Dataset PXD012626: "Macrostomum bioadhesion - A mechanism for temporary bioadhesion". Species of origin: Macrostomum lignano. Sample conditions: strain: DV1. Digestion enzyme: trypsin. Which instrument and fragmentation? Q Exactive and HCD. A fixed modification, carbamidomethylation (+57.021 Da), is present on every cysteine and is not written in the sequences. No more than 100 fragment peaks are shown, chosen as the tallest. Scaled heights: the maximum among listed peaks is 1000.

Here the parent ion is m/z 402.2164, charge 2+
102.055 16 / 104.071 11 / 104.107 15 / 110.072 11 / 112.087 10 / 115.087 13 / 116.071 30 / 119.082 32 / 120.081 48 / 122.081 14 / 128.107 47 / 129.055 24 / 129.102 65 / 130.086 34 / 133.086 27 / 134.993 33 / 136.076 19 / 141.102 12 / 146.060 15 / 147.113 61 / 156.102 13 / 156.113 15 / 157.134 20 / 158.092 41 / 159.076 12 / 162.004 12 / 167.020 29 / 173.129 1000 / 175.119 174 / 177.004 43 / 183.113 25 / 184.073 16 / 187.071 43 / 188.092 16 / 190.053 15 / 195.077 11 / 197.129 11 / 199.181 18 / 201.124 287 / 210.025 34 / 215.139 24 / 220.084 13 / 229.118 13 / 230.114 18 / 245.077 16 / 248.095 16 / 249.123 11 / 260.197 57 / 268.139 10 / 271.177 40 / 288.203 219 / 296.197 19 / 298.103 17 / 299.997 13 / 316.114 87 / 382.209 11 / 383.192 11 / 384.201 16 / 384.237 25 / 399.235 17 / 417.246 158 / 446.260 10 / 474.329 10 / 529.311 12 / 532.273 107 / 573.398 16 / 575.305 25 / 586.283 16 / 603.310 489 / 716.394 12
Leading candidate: SLADEIR
ID confidence: 0.99
Modifications: none
Formula: C33H58N10O13
Calculated monoisotopic mass: 802.4185 Da
Precursor mass error: -0.3 ppm
Share of listed intensity explained: 72%
Cleavages seen: 6 of 6
Assignments: y1 at 175.119; y2 at 288.203; y3 at 417.246; y4 at 532.273; y5 at 603.310; y6 at 716.394; b2 at 201.124; y1-NH3 at 158.092; y2-NH3 at 271.177; y3-H2O at 399.235; y5-NH3 at 586.283; b2-H2O at 183.113; a2 at 173.129; int AD-CO at 159.076; int AD at 187.071; int DE at 245.077; int ADE-H2O at 298.103; int ADE at 316.114; E immonium at 102.055; R-NH3 immonium at 112.087